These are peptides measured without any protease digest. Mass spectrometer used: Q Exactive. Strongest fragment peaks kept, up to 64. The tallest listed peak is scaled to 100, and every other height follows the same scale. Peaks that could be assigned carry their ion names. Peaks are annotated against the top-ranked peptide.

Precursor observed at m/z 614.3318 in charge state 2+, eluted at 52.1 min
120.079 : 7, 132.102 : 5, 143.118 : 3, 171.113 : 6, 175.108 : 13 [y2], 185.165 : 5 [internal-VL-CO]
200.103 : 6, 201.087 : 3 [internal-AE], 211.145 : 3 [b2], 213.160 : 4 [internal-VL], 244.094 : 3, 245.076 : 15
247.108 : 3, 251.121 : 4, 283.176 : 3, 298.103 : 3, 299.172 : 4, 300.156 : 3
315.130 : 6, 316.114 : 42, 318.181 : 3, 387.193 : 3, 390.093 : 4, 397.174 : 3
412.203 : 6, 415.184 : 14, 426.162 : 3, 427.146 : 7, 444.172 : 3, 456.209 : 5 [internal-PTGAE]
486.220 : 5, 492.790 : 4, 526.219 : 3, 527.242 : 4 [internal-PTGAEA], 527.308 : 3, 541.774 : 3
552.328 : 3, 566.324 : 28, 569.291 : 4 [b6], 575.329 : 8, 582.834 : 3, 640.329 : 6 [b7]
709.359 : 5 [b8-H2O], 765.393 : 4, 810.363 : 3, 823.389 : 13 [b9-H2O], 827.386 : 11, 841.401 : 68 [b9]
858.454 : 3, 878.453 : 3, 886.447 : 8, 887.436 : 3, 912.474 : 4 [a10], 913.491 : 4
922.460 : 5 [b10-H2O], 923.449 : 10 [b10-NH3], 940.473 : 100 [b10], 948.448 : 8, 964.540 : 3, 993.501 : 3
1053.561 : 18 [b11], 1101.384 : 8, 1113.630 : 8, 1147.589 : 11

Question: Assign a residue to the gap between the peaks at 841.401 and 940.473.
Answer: A gap of 99.072 fits valine (V), residue mass 99.068.

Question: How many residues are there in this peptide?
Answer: Residue count: 13.

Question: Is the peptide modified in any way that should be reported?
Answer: Modifications to report: none.

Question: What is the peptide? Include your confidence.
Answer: IPTGAEASNVLVG 99%

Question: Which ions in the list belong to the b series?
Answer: b2, b6, b7, b9, b10 and b11.

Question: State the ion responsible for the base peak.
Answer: The ion observed at m/z 940.473 is b10. It represents the first 10 residues (IPTGAEASNV), charge 1+.

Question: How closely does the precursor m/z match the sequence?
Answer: Theoretical m/z 614.3326; mass error -1.3 ppm.